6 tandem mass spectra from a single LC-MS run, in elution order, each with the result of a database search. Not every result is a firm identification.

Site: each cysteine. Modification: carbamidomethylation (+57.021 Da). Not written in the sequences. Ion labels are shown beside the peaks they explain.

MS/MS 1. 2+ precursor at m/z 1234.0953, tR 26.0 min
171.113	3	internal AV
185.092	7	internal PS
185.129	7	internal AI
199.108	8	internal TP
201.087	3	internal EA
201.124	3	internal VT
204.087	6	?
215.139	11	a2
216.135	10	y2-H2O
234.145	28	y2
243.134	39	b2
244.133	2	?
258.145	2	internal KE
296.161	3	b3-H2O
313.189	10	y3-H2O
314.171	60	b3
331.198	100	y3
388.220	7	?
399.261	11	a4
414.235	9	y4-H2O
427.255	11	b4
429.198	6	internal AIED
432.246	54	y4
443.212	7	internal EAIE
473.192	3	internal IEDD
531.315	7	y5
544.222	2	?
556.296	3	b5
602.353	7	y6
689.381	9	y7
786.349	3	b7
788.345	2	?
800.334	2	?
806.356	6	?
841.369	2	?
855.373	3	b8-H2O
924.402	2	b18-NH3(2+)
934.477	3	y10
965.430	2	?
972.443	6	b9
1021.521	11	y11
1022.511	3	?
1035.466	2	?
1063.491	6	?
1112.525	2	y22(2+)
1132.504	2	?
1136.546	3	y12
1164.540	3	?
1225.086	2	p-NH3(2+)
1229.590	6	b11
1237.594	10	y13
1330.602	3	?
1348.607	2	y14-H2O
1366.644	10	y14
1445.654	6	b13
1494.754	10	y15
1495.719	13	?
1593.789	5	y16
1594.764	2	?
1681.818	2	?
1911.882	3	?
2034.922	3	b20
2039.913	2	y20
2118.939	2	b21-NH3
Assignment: LEAIEDDSVKETDSSSASAVTPSK isolated at M+1
How sure: 0.99
Measured neutral mass: 2466.176 Da (M+1 peak); Residues the ladder does not order: L1-E2, S15-A17, S23-K24

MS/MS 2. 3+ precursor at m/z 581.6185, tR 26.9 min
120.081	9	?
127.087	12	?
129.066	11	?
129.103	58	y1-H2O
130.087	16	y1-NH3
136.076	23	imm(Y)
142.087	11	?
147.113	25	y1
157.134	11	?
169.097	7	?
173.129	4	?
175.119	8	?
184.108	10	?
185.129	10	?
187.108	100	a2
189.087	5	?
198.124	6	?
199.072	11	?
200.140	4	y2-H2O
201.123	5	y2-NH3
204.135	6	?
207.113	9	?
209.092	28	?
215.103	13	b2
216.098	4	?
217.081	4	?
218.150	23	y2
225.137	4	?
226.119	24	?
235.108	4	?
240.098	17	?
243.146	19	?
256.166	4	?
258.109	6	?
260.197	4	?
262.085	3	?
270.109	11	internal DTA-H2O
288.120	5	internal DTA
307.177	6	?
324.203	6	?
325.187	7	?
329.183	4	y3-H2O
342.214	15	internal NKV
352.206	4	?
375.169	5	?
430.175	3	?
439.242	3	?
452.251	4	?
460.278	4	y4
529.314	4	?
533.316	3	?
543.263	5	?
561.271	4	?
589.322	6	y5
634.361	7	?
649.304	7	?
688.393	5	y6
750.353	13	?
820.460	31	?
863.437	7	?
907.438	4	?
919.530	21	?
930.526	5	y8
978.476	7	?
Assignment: DVDTAYM(+15.99)NKVELEAK isolated at M+1
How sure: 0.99
Measured neutral mass: 1741.834 Da (M+1 peak); Residues the ladder does not order: D1-V2, D3-M7, N8-K9, L12-E13

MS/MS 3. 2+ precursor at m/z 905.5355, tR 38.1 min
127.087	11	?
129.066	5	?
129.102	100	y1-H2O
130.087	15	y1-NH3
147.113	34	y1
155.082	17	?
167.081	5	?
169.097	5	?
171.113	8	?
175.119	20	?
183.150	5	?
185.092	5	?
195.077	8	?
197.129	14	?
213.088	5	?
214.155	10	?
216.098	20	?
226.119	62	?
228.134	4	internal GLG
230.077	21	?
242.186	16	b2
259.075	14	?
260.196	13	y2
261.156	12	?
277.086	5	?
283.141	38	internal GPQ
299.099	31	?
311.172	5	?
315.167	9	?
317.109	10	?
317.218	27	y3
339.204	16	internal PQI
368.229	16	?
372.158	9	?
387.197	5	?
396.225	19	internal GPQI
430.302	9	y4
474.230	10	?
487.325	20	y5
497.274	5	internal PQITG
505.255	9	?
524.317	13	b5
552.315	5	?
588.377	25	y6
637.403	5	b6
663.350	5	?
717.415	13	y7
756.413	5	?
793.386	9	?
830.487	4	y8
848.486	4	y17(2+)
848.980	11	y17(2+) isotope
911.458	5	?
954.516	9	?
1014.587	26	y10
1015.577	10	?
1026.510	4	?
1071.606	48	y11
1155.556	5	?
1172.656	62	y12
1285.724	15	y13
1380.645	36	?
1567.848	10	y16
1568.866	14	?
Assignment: LKGPQITGPSLETGLGLK isolated at M+1
How sure: 0.99
Measured neutral mass: 1809.056 Da (M+1 peak); Residues the ladder does not order: G3-Q5, P9-S10

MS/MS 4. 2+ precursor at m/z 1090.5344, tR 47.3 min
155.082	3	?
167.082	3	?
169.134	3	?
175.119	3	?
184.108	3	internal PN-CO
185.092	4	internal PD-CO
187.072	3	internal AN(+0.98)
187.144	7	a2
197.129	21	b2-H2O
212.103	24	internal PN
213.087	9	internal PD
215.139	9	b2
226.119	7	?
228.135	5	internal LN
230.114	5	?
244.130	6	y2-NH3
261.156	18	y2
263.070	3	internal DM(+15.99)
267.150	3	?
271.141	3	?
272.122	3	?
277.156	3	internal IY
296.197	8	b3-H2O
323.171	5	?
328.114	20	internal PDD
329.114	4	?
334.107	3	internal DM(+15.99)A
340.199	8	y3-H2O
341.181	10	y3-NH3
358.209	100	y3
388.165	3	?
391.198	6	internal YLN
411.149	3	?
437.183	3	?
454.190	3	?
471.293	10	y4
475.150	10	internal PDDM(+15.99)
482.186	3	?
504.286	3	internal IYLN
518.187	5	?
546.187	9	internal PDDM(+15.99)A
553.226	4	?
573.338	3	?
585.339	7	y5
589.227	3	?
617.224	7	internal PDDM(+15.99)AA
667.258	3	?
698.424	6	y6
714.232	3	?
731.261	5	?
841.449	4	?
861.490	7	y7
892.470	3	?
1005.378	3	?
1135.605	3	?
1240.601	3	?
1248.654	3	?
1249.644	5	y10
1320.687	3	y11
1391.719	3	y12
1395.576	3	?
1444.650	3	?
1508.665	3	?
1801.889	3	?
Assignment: LTVPDDM(+15.99)AAN(+0.98)CIYLNIPNK isolated at M+1
How sure: 0.75
Other possibilities: LTVPDDM(+15.99)AANCIYLNIPNK isolated at M+2 - 0.10
Measured neutral mass: 2179.054 Da (M+1 peak)

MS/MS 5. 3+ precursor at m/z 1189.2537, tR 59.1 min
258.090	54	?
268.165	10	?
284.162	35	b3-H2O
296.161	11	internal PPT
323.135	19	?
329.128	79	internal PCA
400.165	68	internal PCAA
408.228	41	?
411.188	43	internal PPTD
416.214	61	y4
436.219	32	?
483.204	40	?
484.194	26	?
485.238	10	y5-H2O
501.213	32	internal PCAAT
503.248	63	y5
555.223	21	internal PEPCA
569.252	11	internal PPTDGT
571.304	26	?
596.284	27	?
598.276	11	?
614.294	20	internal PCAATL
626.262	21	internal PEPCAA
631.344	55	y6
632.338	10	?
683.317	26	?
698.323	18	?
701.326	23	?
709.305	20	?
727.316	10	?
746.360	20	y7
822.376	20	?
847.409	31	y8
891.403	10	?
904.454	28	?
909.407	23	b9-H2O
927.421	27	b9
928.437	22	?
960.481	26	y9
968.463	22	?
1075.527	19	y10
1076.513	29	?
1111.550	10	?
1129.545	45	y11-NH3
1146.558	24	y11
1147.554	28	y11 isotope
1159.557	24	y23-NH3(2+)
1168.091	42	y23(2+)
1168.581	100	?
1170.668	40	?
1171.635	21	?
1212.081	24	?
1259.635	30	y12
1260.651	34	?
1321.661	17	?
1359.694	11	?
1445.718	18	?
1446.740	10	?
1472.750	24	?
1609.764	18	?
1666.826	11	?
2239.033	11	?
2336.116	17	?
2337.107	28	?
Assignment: TSIPEPCAATLSPPTDGTTGYSVLADITDKSPDGK isolated at M+3
How sure: 0.90
Measured neutral mass: 3564.739 Da (M+3 peak); Residues the ladder does not order: T1-A9, T10-S12, P13-V23, P32-K35

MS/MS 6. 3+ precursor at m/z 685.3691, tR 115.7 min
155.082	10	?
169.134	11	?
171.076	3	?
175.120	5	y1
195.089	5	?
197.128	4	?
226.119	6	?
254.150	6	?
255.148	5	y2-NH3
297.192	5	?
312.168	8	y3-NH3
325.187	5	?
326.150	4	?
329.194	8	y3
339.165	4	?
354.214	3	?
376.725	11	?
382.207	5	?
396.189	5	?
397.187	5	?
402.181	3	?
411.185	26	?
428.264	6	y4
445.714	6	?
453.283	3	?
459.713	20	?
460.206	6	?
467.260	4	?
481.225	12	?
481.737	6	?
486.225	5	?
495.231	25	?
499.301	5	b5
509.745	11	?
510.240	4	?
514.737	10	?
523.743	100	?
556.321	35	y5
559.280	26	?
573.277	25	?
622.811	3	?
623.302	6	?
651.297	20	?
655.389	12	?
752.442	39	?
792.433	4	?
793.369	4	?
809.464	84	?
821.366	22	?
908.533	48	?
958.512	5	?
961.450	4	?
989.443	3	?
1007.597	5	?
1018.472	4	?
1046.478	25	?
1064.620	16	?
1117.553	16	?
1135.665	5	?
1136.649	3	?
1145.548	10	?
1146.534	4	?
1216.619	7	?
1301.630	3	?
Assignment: ARAVTCRPPGRAFGQVGPR isolated at M+1
How sure: 0.80
Measured neutral mass: 2053.085 Da (M+1 peak)

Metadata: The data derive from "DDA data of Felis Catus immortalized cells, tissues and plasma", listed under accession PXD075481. The sample material stems from Felis catus. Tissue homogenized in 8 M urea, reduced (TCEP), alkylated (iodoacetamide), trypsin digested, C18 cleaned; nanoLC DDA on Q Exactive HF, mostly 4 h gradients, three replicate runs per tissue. Experimental condition: material: brain tissue; health: healthy. Proteolysis: trypsin. Run on Q Exactive HF, fragmented with HCD.